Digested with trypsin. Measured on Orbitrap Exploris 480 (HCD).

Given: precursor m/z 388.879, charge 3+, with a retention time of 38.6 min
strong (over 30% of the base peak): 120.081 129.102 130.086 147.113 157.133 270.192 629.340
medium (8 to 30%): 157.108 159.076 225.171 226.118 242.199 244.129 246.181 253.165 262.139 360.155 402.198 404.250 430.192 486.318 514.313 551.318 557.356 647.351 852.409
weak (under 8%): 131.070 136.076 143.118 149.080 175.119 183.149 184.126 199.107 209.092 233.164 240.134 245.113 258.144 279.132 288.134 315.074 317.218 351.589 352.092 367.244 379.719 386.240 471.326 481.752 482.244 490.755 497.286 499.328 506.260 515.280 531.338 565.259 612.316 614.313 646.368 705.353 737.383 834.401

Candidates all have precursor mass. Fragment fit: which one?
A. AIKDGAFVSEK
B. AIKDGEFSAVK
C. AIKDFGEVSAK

B
b and y ions that find a matching peak: 4 for A, 9 for B and 5 for C.

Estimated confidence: 99%
Peaks accounted for: 120.081 Imm-F, 129.102 y1-H2O, 130.086 y1-NH3, 147.113 y1, 157.133 a2, 159.076 internal-SA, 240.134 internal-SAV-H2O, 244.129 internal-KD, 246.181 y2, 258.144 internal-SAV, 317.218 y3, 386.240 y4-H2O, 404.250 y4, 430.192 internal-KDGE, 481.752 y9-H2O^2, 482.244 y9-NH3^2, 490.755 y9^2, 551.318 y5, 614.313 b6, 737.383 y7, 834.401 y8-H2O, 852.409 y8